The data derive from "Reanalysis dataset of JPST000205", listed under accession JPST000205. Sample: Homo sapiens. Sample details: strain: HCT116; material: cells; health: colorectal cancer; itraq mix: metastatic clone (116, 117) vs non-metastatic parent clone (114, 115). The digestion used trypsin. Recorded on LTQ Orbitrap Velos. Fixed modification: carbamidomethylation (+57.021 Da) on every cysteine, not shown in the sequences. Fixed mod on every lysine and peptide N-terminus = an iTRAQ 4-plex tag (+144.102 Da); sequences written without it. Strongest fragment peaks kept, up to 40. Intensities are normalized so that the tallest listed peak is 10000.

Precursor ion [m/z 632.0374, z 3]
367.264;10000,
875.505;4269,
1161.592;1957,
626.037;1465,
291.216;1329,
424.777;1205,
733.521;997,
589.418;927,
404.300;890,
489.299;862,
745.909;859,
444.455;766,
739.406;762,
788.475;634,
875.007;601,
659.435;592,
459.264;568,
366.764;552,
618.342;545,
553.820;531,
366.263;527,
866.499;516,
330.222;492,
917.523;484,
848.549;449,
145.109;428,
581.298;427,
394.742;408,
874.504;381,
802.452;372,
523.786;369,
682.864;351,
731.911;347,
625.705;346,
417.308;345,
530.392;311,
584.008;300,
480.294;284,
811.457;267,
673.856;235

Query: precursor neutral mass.
It comes to 1893.090 Da, via (m/z − 1.00728) × 3.

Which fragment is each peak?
[(367.264, "y4(2+)"), (1161.592, "b7"), (626.037, "precursor-H2O(3+)"), (291.216, "y1"), (424.777, "y5(2+)"), (733.521, "y4"), (404.300, "y2"), (489.299, "y6(2+)"), (745.909, "b9(2+)"), (739.406, "y10(2+)"), (788.475, "b4"), (659.435, "b3"), (459.264, "b5(2+)"), (618.342, "y8(2+)"), (553.820, "y7(2+)"), (330.222, "b3(2+)"), (917.523, "b5"), (848.549, "y5"), (145.109, "tag ion"), (581.298, "b7(2+)"), (394.742, "b4(2+)"), (802.452, "b10(2+)"), (523.786, "b6(2+)"), (682.864, "y9(2+)"), (417.308, "b1"), (530.392, "b2"), (480.294, "y6-H2O(2+)"), (673.856, "y9-H2O(2+)")]

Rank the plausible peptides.
KLEEEEDGKLK, probability 0.99

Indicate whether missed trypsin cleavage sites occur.
Cleavage was missed after K1 and K9, for a total of 2.

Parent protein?
DNA topoisomerase 1 (TOP1, P11387), residues 164 to 174.